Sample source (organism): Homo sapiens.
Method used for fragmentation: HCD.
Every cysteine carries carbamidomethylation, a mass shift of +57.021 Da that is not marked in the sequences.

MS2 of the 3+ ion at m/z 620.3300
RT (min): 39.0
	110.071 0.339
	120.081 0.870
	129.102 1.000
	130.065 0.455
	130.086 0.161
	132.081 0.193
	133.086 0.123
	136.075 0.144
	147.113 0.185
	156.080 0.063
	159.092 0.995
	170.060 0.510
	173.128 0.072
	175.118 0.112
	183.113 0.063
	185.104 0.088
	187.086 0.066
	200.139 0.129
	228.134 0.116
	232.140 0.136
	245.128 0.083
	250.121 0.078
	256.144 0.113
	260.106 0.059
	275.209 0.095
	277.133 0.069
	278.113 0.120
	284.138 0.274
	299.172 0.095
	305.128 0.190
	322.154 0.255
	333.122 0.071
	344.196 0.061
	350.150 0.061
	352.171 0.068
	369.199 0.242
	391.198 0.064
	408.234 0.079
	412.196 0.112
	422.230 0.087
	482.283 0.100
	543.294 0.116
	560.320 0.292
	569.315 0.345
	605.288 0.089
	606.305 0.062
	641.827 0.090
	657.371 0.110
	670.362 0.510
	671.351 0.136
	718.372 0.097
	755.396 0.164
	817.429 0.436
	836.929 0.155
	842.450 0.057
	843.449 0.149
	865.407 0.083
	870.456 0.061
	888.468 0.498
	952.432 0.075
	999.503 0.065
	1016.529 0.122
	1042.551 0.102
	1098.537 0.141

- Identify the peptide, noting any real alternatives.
  KLGNFPWQAFTSIHGR 0.99

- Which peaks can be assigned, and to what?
  imm(W): 159.09
imm(F): 120.08
y6: 670.36
y8: 888.47
y7: 817.43
y5: 569.32
imm(H): 110.07
b5: 560.32
int PW: 284.14
y3: 369.20
b7: 843.45
y2: 232.14
y9: 1016.53
b5-NH3: 543.29
int PW-CO: 256.14
y1: 175.12
int PWQ: 412.20
b6: 657.37
b9: 1042.55
y4: 482.28
y11-NH3++: 641.83
y3++: 185.10
b7++: 422.23
int FP: 245.13
y3-NH3: 352.17
y9-NH3: 999.50
y8-H2O: 870.46

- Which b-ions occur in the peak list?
  b5, b6, b7 and b9.

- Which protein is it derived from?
  Complement C1r subcomponent-like protein (C1RL, Q9NZP8), residues 252 to 267.

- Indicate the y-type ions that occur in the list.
  y1, y2, y3, y4, y5, y6, y7, y8 and y9.